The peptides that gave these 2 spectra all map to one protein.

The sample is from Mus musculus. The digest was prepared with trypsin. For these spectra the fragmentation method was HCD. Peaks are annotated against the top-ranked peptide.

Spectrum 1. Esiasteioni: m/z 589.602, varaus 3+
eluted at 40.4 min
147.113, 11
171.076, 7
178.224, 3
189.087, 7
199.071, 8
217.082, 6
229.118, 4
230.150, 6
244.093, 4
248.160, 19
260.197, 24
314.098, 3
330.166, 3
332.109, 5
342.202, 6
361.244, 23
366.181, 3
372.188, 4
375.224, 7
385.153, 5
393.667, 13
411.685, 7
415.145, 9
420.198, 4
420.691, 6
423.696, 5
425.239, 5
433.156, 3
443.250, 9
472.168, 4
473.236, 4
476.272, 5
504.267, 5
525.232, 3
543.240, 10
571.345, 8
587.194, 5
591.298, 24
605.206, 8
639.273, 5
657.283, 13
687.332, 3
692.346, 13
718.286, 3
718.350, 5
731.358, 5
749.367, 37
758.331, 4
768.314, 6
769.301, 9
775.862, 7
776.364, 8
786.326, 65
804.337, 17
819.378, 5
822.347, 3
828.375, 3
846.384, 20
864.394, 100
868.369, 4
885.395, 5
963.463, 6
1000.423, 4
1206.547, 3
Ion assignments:
147.113: y1
260.197: y2
375.224: y3
504.267: y4
591.298: y5
692.346: y6
749.367: y7
864.394: y8
963.463: y9
1206.547: y11
718.350: y13^2
775.862: y14^2
819.378: y15^2
217.082: b2
332.109: b3
433.156: b4
804.337: b7
731.358: y7-H2O
366.181: y7-H2O^2
846.384: y8-H2O
423.696: y8-H2O^2
199.071: b2-H2O
314.098: b3-H2O
415.145: b4-H2O
543.240: b5-H2O
657.283: b6-H2O
786.326: b7-H2O
393.667: b7-H2O^2
885.395: b8-H2O
1000.423: b9-H2O
189.087: a2
229.118: int(EV)
230.150: int(TK)
244.093: int(NE)
372.188: int(KNE)
473.236: int(TKNE)
776.364: y14^2 isotope
Assignment: ESDTKNEVN(deam)GTSEDIK, firm

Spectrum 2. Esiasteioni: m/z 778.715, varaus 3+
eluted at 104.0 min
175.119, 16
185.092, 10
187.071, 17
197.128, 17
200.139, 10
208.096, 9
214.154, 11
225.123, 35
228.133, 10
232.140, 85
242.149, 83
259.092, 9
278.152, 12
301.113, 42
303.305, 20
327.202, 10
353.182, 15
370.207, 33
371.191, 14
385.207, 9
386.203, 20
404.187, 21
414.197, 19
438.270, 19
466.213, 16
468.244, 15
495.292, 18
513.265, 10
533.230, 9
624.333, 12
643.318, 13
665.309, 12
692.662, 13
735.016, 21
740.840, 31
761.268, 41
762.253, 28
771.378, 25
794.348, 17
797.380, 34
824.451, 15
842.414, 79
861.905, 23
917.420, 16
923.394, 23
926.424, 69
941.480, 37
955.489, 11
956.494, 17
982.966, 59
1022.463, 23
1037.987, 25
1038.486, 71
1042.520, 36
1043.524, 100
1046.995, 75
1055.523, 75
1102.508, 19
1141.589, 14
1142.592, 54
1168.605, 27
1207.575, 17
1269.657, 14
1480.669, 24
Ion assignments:
278.152: y2
466.213: y4
665.309: y6
794.348: y7
923.394: y8
1022.463: y9
1207.575: y11
1480.669: y14
740.840: y14^2
797.380: y15^2
861.905: y16^2
926.424: y17^2
982.966: y18^2
1046.995: y19^2
242.149: b2
370.207: b3
917.420: y17-H2O^2
1037.987: y19-H2O^2
1038.486: y19-NH3^2
1102.508: y20-NH3^2
225.123: b2-NH3
353.182: b3-NH3
214.154: a2
187.071: int(EG)
259.092: int(EE)
371.191: int(QIE)
Assignment: LQQIEELGSEGKVEEAQGMMK, firm

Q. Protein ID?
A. Luc7-like protein 3 (Luc7l3, Q5SUF2).

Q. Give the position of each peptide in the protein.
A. LQQIEELGSEGKVEEAQGMMK (140-160), ESDTKNEVNGTSEDIK (409-424).

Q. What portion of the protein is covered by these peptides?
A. Out of 432 residues, 37; that is 9%.